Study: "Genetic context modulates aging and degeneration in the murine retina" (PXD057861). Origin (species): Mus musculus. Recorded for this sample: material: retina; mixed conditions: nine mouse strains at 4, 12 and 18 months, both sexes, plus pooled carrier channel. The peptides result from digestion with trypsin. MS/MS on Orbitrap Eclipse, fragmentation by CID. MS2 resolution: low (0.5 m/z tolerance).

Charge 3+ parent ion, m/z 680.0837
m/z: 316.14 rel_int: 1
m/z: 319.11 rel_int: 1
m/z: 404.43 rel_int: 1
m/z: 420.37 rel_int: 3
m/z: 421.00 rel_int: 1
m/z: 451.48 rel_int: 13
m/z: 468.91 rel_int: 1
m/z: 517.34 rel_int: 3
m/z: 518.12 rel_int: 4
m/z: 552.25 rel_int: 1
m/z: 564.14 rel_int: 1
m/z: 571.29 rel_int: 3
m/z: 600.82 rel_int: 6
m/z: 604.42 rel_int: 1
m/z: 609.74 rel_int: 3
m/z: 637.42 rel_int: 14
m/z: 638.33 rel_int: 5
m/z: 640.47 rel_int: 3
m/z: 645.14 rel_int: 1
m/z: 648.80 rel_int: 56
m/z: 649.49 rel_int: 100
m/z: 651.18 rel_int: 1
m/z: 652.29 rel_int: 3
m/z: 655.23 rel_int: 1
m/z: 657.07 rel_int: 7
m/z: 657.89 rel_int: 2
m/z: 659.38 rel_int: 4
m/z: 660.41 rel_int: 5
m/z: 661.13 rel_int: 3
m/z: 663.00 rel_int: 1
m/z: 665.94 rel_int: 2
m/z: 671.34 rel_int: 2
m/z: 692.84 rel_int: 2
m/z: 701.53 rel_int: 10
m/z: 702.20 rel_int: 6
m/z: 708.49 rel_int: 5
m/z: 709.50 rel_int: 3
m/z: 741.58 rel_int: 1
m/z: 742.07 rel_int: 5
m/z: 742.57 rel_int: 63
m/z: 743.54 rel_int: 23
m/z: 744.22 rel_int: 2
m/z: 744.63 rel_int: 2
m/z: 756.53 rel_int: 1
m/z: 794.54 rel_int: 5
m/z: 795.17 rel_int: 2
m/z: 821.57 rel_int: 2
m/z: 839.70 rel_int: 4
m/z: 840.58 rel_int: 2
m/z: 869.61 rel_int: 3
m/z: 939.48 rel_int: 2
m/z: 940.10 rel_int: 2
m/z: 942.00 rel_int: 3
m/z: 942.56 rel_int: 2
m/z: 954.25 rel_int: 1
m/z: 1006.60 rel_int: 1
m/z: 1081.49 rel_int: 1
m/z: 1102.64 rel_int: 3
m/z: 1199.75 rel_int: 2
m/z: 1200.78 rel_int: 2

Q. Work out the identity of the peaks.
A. y1 (451.48); y2 (637.42); y2 iso1 (638.33); y9²⁺ (648.80); b10-H2O²⁺ (657.07); b11²⁺ (701.53); y3 (708.49); b4 (742.57); b4 iso1 (743.54); b12²⁺ (794.54); b5 (839.70); b5 iso1 (840.58); y7 (1102.64); b9-NH3 (1200.78)

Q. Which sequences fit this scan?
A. [TMTpro]-VLPQPPPPSLAWK[TMTpro] (confident)

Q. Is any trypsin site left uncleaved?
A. There are none.

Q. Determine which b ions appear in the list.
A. b4, b5, b11 and b12.